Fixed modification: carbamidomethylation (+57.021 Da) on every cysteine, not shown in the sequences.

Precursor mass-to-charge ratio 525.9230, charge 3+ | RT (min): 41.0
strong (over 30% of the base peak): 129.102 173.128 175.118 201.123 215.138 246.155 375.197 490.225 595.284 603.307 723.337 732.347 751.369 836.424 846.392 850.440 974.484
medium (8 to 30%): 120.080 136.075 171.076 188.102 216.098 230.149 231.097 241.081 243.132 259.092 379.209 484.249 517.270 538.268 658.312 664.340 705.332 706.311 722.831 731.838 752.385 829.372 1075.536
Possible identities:
1. IEEETKNELDEAR (confident, 99%)
PTMs: none
Chemical formula: C64H106N18O28
Mass error: +3.0 ppm
Backbone bonds with an ion: 11 of 12
Source protein: Phosphatidylinositol transfer protein N-terminal domain-containing protein (MEDL_17288, A0A8S3R4W8)
Residues: 259-271
Taxon: Mytilus edulis
Precursor neutral mass: 1574.747 Da
Fragment annotation:
mz,ion
175.118,y1
246.155,y2
375.197,y3
188.102,y3++
490.225,y4
603.307,y5
732.347,y6
846.392,y7
974.484,y8
1075.536,y9
538.268,y9++
731.838,y12++
243.132,b2
829.372,y7-NH3
658.312,y11-H2O++
722.831,y12-H2O++
215.138,a2
230.149,int. TK
231.097,int. ET
241.081,int. EE-H2O
259.092,int. EE

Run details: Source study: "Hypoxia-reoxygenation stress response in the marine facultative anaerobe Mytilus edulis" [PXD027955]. Taxonomy: Mytilus edulis. Recorded for this sample: material: digestive gland mitochondria; extract: phosphoprotein enrichment; treatment: normoxic control. Digested with trypsin. Mass spectrometer: Q Exactive.